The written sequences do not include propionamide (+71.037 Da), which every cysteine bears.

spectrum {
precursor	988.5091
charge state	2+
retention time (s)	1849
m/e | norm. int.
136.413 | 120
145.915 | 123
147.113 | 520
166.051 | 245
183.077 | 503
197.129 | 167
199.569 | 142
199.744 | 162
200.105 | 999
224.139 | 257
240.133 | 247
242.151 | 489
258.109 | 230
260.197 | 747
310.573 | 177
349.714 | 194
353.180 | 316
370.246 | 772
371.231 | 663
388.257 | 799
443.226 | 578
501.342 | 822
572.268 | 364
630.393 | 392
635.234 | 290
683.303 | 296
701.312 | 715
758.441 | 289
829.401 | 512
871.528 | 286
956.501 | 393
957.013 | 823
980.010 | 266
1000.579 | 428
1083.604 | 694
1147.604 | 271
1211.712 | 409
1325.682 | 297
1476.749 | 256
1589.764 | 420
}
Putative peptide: AQKDEEKM[+15.9949]EIQEIQLK - 99%
Modifications: oxidation on M8
Molecular formula: C83H142N22O31S
Theoretical neutral mass: 1974.9932 Da
Precursor mass error: +5.3 ppm
Explained intensity: 66%
Backbone bonds with an ion: 12 of 15
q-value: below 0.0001
Organism: Homo sapiens
Stretches of unproven order: A1-Q2, K3-D4, Q11-E12
Marked peaks:
147.11 → y(1)
183.08 → b(2)-NH3
200.11 → b(2)
242.15 → int(IQ)
258.11 → int(QE)
260.20 → y(2)
370.25 → y(3)-H2O
371.23 → y(3)-NH3
388.26 → y(3)
443.23 → b(4)
501.34 → y(4)
572.27 → b(5)
683.30 → b(6)-H2O
701.31 → b(6)
758.44 → y(6)
829.40 → b(7)
871.53 → y(7)
1000.58 → y(8)
1083.60 → y(9)-CH4SO
1147.60 → y(9)

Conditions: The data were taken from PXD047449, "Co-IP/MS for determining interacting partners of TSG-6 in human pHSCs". Biological source: Homo sapiens. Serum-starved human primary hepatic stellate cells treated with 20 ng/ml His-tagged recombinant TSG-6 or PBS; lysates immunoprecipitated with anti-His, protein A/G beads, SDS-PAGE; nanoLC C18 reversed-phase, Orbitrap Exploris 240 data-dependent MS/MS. Sample details: material: primary hepatic stellate cells; treatment: recombinant His-tagged TSG-6; time: 2 h; extract: anti-His tag co-immunoprecipitation. The protein sample was treated with trypsin for digestion. The peptide ions were fragmented by HCD.